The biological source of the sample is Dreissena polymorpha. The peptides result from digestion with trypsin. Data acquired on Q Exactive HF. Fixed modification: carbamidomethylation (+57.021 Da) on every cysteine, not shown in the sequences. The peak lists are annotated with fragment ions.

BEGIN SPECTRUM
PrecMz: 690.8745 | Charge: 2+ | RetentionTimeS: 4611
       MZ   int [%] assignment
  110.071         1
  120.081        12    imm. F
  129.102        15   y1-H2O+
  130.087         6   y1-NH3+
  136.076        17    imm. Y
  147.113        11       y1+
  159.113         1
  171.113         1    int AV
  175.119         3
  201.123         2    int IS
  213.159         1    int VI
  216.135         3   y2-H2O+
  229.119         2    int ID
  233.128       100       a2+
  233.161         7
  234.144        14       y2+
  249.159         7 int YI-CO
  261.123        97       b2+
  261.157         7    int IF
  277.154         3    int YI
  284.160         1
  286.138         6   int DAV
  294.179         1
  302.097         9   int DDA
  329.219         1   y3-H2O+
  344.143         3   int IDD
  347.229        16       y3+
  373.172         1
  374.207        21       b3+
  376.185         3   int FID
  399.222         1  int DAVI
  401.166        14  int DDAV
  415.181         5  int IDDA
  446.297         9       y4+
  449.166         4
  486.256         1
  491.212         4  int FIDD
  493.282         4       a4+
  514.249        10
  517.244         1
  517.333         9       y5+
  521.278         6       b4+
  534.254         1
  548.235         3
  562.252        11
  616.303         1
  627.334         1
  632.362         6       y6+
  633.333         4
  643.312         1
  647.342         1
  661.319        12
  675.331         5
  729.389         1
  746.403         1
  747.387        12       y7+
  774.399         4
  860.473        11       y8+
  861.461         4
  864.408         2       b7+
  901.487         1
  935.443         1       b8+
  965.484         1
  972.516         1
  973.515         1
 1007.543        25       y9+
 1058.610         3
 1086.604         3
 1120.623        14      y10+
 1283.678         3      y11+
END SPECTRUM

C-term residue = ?
The residue is lysine (K).

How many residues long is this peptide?
The peptide has 12 residues.

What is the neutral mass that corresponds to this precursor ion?
It comes to 1379.734 Da, via (m/z − 1.00728) × 2.

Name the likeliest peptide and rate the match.
PYIFIDDAVISK (99%)

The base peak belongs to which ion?
m/z 233.128 is labelled a2+, which refers to the first 2 residues (PY), charge 1+, minus CO.

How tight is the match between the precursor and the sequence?
Computed m/z 690.8741, giving +0.6 ppm error.

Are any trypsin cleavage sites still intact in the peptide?
Zero missed sites.